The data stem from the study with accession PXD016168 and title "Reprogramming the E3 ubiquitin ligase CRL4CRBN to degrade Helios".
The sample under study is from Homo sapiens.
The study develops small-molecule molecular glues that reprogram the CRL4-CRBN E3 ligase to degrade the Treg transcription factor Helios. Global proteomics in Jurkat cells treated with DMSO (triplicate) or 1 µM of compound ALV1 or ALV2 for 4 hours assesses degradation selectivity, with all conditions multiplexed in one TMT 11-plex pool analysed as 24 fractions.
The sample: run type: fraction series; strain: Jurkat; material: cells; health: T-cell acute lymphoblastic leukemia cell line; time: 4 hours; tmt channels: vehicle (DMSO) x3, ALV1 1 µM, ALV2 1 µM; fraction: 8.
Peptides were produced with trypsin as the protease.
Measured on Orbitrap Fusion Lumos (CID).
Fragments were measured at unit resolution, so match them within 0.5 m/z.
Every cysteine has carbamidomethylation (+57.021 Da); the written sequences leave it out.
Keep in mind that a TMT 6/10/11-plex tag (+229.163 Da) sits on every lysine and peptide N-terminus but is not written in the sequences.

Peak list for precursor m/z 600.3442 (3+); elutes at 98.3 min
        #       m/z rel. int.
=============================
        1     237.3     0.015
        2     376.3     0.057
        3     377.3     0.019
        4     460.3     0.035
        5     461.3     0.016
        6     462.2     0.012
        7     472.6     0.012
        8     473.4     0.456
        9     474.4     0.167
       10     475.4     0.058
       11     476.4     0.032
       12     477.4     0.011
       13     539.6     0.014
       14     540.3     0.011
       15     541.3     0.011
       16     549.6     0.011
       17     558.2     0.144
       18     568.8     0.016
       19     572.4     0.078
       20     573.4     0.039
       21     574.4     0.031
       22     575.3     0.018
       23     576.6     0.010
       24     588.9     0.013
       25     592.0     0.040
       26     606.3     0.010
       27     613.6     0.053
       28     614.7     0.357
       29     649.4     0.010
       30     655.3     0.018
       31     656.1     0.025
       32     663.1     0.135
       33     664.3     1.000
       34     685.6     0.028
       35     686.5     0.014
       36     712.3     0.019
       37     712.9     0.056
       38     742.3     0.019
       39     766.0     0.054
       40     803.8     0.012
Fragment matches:
  664.3 b10++
  473.4 y2
  614.7 b9++
  474.4 y2 isotope
  558.2 b8++
  572.4 y3
  376.3 y1
  573.4 y3 isotope
  460.3 b2
  685.6 y4
  377.3 y1 isotope
  686.5 y4 isotope
Possible identities:
- MVPGEENQLVPK (confidence 99%)
Chemical formula: C74[13C]8H137N17[15N]2O23S | Calculated monoisotopic mass: 1798.0065 Da | Share of listed intensity explained: 76% | Bonds covered: 5 of 11 | From protein: Ubiquitin carboxyl-terminal hydrolase 47 (USP47, Q96K76) | Precursor neutral mass: 1798.011 Da | Residues the ladder does not order: M1-V2, P3-Q8